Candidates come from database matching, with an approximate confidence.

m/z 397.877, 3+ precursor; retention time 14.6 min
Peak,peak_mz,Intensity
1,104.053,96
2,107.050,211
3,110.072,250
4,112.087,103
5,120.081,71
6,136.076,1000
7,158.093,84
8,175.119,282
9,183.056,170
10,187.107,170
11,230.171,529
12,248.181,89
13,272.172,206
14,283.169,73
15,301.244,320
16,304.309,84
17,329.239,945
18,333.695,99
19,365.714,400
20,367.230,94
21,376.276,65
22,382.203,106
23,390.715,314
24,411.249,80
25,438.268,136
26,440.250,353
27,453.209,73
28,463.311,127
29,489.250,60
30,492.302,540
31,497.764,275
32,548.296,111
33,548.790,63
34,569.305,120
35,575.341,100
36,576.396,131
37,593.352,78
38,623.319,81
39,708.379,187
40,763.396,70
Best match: [TMT6plex]-HAMAVYDR
How sure: 0.95
Close rivals: none
Explained intensity: 34%
Backbone bonds with an ion: 5 of 7
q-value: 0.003
Source protein: Pre-mRNA-splicing factor SYF1 (Xab2, Q99PK0)
Location: 611-618
Organism: Rattus norvegicus
Measured neutral mass: 1190.609 Da
Identified fragments:
| m/z | ion |
|---|---|
| 104.05 | imm. M |
| 110.07 | imm. H |
| 112.09 | imm. R-NH3 |
| 136.08 | imm. Y |
| 158.09 | y1-NH3 |
| 175.12 | y1 |
| 230.17 | intact tag |
| 367.23 | b1 |
| 438.27 | b2 |
| 453.21 | y3 |
| 569.31 | b3 |
| 623.32 | y5 |

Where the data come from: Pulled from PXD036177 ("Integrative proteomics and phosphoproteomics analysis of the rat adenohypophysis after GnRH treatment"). Organism(s): Rattus norvegicus. Conditions of this sample: material: adenohypophysis; multiplexed conditions: negative control and GnRH (gonadorelin) treated. The digesting enzyme was trypsin. Spectra were recorded on Q Exactive HF using HCD fragmentation.